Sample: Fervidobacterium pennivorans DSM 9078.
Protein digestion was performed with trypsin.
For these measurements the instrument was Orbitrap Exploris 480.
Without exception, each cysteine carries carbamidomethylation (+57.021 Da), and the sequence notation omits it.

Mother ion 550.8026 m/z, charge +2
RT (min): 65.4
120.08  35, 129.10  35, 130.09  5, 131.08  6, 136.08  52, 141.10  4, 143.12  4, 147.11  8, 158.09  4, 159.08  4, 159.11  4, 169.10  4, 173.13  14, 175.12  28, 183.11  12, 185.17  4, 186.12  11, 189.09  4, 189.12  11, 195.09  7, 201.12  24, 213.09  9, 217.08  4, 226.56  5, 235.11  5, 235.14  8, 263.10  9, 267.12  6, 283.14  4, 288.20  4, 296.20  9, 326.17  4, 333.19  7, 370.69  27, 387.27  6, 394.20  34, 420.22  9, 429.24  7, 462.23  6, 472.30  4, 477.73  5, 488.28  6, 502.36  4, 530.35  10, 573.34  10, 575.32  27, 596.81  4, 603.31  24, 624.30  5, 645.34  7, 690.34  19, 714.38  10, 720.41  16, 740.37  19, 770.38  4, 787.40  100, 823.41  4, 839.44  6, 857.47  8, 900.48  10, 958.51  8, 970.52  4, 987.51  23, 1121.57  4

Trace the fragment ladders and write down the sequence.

With a charge of 2+, the precursor at m/z 550.8026 amounts to 1099.591 Da as a neutral molecule.

The y-ion series, read from the C-terminus, with a start of 19.018 (water plus a proton):
y1 175.12: +156.10 = R
y3 333.19: +158.07 = possibly A + S, or G + T (order not shown)
y4 462.23: +129.04 = E
y5 575.32: +113.09 = L/I
y6 690.34: +115.02 = D
y7 787.40: +97.06 = P
y8 900.48: +113.08 = L/I
y9 987.51: +87.03 = S
Remainder from the last y ion to MH+: 113.09 = L/I

Sequence with mass gaps: LSLPDLE[158.07 Da]R. L stands for leucine or isoleucine, which have the same mass.

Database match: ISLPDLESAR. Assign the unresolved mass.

The gap of 158.07 is SA, calculated 158.069.
Calculated mass 1099.587 Da; observed 1099.591 Da.

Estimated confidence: near certain
Identified fragments:
175.12  y1
333.19  y3
462.23  y4
575.32  y5
690.34  y6
787.40  y7
394.20  y7^2+
900.48  y8
987.51  y9
201.12  b2
158.09  y1-17
770.38  y7-17
183.11  b2-18
296.20  b3-18
173.13  a2
131.08  internal-SA-28
159.08  internal-SA
213.09  internal-PD
326.17  internal-LPD